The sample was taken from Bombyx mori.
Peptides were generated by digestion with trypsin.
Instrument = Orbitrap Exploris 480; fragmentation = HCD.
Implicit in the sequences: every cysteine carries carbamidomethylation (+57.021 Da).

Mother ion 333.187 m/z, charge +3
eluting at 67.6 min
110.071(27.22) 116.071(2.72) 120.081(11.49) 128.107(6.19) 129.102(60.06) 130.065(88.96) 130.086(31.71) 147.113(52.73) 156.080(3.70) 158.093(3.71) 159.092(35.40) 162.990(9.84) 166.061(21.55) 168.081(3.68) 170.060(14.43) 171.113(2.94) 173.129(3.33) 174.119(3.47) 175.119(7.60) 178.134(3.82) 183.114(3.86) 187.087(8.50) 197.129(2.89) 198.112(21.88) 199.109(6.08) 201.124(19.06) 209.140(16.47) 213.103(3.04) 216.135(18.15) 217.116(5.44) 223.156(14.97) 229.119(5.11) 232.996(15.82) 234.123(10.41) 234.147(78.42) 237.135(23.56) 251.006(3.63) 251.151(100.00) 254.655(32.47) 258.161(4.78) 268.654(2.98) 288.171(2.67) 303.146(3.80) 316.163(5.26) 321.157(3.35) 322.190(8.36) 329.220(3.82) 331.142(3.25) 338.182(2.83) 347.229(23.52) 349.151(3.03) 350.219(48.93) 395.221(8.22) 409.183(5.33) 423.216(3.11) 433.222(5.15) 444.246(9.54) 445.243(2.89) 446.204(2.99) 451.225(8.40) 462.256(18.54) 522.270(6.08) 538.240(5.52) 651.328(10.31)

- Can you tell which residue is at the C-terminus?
  Lysine, i.e. K.

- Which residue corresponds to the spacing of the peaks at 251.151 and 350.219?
  A gap of 99.068 fits valine (V), residue mass 99.068.

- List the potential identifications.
  LHVWDLSK
How sure: 0.99

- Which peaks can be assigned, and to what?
  110.071  imm. H
129.102  y1-18
130.086  y1-17
147.113  y1
159.092  imm. W
173.129  int LS-28
174.119  y3^2
183.114  int LS-18
201.124  int LS
209.140  int HV-28
216.135  y2-18
217.116  y2-17
223.156  a2
229.119  int DL
234.147  y2
237.135  int HV
251.151  b2
268.654  b4^2
316.163  y5-17^2
329.220  y3-18
347.229  y3
350.219  b3
423.216  int HVW
444.246  y4-18
462.256  y4
538.240  int HVWD
651.328  b5